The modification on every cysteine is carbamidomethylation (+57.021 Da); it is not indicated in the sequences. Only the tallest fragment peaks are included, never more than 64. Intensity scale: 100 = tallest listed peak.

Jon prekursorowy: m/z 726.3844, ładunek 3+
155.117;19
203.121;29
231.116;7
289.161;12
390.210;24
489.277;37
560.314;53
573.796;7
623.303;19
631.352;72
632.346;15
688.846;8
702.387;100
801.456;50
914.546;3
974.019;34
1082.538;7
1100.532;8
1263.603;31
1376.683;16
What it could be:
  VMPDRIETGTYLVAAAVTGGR (prob. 0.99)
Mods: none
Formula: C94H157N27O30S
Theoretical neutral mass: 2176.1310 Da
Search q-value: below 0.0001
Neutral mass: 2176.131 Da
Residues the ladder does not order: V1-M2, P3-T10, G19-R21
Fragment ions:
203.12 a(2)
231.12 b(2)
289.16 y(3)
390.21 y(4)
489.28 y(5)
560.31 y(6)
623.30 b(11)-H2O²⁺
631.35 y(7)
688.85 b(12)²⁺
702.39 y(8)
801.46 y(9)
914.55 y(10)
974.02 y(19)²⁺
1082.54 b(10)-H2O
1100.53 b(10)
1263.60 b(11)
1376.68 b(12)

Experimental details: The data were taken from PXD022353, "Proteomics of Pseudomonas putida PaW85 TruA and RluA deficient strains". Sampled organism(s): Pseudomonas putida KT2440. Sample conditions: strain: PaW85 (KT2440 isogenic); material: whole cells; genotype: rluA deletion; medium: M9 glucose + casamino acids; time: mid-log phase. enzyme=trypsin. The instrument in this experiment was LTQ Orbitrap XL.